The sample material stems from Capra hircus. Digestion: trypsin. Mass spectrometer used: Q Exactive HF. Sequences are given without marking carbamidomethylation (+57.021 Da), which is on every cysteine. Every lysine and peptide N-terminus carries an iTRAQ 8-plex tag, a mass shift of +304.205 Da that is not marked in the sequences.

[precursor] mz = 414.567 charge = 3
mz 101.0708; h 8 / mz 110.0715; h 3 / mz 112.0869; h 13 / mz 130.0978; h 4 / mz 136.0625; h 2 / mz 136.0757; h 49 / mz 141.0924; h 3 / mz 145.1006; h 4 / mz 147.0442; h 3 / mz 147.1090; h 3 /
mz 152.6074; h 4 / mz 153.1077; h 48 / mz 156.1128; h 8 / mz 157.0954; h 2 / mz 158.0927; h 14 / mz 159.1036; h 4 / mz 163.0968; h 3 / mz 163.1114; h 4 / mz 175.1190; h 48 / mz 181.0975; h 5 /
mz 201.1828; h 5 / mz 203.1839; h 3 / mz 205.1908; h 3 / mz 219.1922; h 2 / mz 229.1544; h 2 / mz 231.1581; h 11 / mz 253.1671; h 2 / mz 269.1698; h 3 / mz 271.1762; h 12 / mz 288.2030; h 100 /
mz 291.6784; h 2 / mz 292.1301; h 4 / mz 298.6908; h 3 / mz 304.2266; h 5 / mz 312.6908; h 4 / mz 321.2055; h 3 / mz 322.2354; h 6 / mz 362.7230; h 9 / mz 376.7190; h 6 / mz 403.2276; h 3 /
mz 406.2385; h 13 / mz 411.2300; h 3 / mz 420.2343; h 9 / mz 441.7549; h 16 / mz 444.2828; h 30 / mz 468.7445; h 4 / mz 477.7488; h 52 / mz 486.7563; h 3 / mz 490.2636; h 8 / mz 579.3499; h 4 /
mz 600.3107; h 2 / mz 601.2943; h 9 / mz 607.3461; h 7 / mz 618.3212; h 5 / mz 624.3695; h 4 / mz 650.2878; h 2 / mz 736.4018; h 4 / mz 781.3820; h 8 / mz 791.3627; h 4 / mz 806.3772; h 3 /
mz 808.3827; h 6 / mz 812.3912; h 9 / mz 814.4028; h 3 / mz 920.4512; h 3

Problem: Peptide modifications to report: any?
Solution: Nope.

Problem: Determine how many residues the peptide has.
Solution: Peptide length = 7 residues.

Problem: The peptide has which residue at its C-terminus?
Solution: That is arginine (R).

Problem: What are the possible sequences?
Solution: RYQSDLR
Probability correct: 0.99

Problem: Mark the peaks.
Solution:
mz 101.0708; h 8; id Q immonium / mz 110.0715; h 3; id ? / mz 112.0869; h 13; id R-NH3 immonium / mz 130.0978; h 4; id ? / mz 136.0625; h 2; id ? / mz 136.0757; h 49; id Y immonium / mz 141.0924; h 3; id ? / mz 145.1006; h 4; id ? / mz 147.0442; h 3; id ? / mz 147.1090; h 3; id ? /
mz 152.6074; h 4; id ? / mz 153.1077; h 48; id ? / mz 156.1128; h 8; id ? / mz 157.0954; h 2; id ? / mz 158.0927; h 14; id y1-NH3+ / mz 159.1036; h 4; id ? / mz 163.0968; h 3; id ? / mz 163.1114; h 4; id ? / mz 175.1190; h 48; id y1+ / mz 181.0975; h 5; id ? /
mz 201.1828; h 5; id ? / mz 203.1839; h 3; id ? / mz 205.1908; h 3; id ? / mz 219.1922; h 2; id ? / mz 229.1544; h 2; id ? / mz 231.1581; h 11; id b1++ / mz 253.1671; h 2; id ? / mz 269.1698; h 3; id ? / mz 271.1762; h 12; id y2-NH3+ / mz 288.2030; h 100; id y2+ /
mz 291.6784; h 2; id ? / mz 292.1301; h 4; id int YQ / mz 298.6908; h 3; id ? / mz 304.2266; h 5; id ? / mz 312.6908; h 4; id b2++ / mz 321.2055; h 3; id ? / mz 322.2354; h 6; id ? / mz 362.7230; h 9; id ? / mz 376.7190; h 6; id b3++ / mz 403.2276; h 3; id y3+ /
mz 406.2385; h 13; id ? / mz 411.2300; h 3; id b4-H2O++ / mz 420.2343; h 9; id b4++ / mz 441.7549; h 16; id ? / mz 444.2828; h 30; id ? / mz 468.7445; h 4; id b5-H2O++ / mz 477.7488; h 52; id b5++ / mz 486.7563; h 3; id ? / mz 490.2636; h 8; id y4+ / mz 579.3499; h 4; id ? /
mz 600.3107; h 2; id y5-H2O+ / mz 601.2943; h 9; id y5-NH3+ / mz 607.3461; h 7; id b2-NH3+ / mz 618.3212; h 5; id y5+ / mz 624.3695; h 4; id b2+ / mz 650.2878; h 2; id ? / mz 736.4018; h 4; id ? / mz 781.3820; h 8; id y6+ / mz 791.3627; h 4; id ? / mz 806.3772; h 3; id ? /
mz 808.3827; h 6; id ? / mz 812.3912; h 9; id ? / mz 814.4028; h 3; id ? / mz 920.4512; h 3; id ?

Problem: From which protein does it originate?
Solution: CD34 molecule (CD34, A0A8C2S2F3), residues 275 to 281 (not unique: other genes encoding it, 1).

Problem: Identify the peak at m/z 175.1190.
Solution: The peak at m/z 175.1190 is the ion y1+, which here means the last residue (R), charge 1+.

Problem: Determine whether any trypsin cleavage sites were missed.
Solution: Number missed: 1, directly after R1.

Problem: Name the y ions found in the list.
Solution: y1, y2, y3, y4, y5 and y6.